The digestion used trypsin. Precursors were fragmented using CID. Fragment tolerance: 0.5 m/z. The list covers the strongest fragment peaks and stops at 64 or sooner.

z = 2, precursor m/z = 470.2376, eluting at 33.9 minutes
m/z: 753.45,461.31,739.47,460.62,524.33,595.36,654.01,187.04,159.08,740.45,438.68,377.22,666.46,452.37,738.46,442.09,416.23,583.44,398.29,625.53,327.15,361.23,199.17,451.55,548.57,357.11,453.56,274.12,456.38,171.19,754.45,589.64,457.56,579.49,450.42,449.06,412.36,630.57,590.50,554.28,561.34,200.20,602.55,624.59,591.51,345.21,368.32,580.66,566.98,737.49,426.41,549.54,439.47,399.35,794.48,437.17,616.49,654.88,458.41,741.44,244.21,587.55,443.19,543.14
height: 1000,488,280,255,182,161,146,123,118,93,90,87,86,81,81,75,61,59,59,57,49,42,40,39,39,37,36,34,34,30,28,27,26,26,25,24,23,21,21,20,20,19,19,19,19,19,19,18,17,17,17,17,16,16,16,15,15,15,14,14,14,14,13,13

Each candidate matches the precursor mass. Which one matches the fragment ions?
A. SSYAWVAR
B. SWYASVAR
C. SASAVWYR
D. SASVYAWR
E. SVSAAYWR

Option E, SVSAAYWR. Number of matched b and y ions: 4 for A, 6 for B, 5 for C, 6 for D and 12 for E.

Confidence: 99%
Fragment matches: b2 (187.04) | b3 (274.12) | b4-H2O (327.15) | y2 (361.23) | y6^2 (377.22) | b5-H2O (398.29) | b5-H2O iso1 (399.35) | b5 (416.23) | parent-H2O^2 (461.31) | y3 (524.33) | y4 (595.36) | y5 (666.46) | y6 (753.45) | y6 iso1 (754.45)